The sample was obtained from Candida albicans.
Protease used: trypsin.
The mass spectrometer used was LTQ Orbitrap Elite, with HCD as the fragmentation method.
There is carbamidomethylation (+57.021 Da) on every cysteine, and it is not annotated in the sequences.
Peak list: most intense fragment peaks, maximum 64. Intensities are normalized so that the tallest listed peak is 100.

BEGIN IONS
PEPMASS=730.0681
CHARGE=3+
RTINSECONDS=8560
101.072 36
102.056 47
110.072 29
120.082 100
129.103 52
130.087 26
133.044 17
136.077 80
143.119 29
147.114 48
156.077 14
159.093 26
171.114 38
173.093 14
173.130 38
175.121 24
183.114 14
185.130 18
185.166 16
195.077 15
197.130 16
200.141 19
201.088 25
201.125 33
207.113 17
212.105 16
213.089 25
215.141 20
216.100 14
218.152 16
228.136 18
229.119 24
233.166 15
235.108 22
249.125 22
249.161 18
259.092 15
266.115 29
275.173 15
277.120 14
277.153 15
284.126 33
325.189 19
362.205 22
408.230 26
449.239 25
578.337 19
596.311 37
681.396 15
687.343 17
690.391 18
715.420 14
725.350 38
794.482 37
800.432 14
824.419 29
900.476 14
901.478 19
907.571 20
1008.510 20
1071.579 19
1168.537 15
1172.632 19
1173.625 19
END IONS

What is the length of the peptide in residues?
Residues: 19.

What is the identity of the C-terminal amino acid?
K, lysine.

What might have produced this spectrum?
NLKPDLLLLCSDDLGINFK
Confidence: secure, 99%

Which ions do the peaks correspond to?
m/z 147.11: y1 +K
m/z 408.23: y3 +NF
m/z 578.34: y5 +GI
m/z 1008.51: y9
m/z 1168.54: y10 +C
m/z 228.14: b2 +NL
m/z 681.40: b6
m/z 794.48: b7 +L
m/z 907.57: b8 +L
m/z 129.10: y1-H2O
m/z 130.09: y1-NH3
m/z 277.15: y2-NH3
m/z 200.14: a2
m/z 120.08: imm F
m/z 133.04: imm C(cam)

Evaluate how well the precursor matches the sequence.
Theoretical m/z 730.0609; mass error +9.8 ppm.